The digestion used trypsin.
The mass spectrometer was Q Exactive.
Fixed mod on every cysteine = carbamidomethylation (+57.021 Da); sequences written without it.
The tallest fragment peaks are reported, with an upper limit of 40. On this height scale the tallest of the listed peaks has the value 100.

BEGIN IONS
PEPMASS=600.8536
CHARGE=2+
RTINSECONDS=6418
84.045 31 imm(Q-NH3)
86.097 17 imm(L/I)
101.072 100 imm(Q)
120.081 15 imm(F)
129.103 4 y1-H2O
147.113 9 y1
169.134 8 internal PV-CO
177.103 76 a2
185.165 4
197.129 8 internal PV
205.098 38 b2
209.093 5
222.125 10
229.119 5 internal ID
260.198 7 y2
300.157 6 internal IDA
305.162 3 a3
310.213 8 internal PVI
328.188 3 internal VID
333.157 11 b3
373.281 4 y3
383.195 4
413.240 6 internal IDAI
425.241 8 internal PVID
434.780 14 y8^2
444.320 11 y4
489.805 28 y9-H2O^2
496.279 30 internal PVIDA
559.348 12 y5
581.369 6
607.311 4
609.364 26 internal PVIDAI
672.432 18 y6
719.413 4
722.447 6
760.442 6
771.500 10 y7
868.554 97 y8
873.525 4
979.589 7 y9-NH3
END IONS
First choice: GFQPVIDAIIK (very strong)
Formula: C57H93N13O15; Calculated monoisotopic mass: 1199.6914 Da; Intensity explained: 92%; Measured neutral mass: 1199.693 Da; Order taken from the database: G1-F2